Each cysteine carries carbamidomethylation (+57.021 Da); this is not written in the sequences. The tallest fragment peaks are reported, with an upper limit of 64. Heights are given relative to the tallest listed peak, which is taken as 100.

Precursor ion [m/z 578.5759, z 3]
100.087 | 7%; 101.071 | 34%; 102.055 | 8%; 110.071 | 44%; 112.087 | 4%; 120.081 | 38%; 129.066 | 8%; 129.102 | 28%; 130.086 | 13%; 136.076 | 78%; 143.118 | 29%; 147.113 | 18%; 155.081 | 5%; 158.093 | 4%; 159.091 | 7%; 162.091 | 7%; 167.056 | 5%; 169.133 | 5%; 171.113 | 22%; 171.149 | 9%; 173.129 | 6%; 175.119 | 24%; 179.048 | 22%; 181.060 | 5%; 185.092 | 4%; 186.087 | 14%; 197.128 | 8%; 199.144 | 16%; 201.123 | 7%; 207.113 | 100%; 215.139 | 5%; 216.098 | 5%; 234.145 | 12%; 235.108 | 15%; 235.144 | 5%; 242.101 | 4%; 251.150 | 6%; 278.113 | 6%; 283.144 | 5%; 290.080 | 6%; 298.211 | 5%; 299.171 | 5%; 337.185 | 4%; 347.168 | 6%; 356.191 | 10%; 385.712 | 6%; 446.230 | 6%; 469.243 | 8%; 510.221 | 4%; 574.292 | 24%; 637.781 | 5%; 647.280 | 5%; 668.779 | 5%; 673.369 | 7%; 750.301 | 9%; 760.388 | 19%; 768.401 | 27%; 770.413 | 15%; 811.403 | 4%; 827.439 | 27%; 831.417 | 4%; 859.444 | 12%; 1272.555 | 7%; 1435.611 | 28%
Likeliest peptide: SFYNEDM[+15.9949]IAHM[+15.9949]ESK
Assignment confidence: 99%
Runners-up: none close
PTMs: oxidation on M7 and oxidation on M11; Formula: C73H108N18O27S2; Monoisotopic mass: 1732.7073 Da; Mass error: -0.8 ppm; Intensity explained: 45%; Cleavages seen: 6 of 13; Source protein: A kinase (PRKA) anchor protein 8-like (akap8l, A0A0H2UKW6); Location: 379-392; Measured neutral mass: 1732.706 Da; Order not fixed by the main ion series: S1-F2, N4-A9, M11-E12
Marked peaks: 207.113 a2, 136.076 immonium Y, 110.071 immonium H, 120.081 immonium F, 1435.611 y12-CH4SO, 129.102 y1-H2O, 147.113 y1, 235.108 b2, 130.086 y1-NH3, 234.145 y2, 102.055 immonium E, 1272.555 y11-CH4SO, 668.779 y11^2, 647.280 y5, 510.221 y4

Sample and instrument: The analysed material came from Danio rerio. The sample: material: larval heads. The proteins were cleaved with trypsin. Instrument = Q Exactive. The software merged each recognised isotope cluster into one peak at charge 1.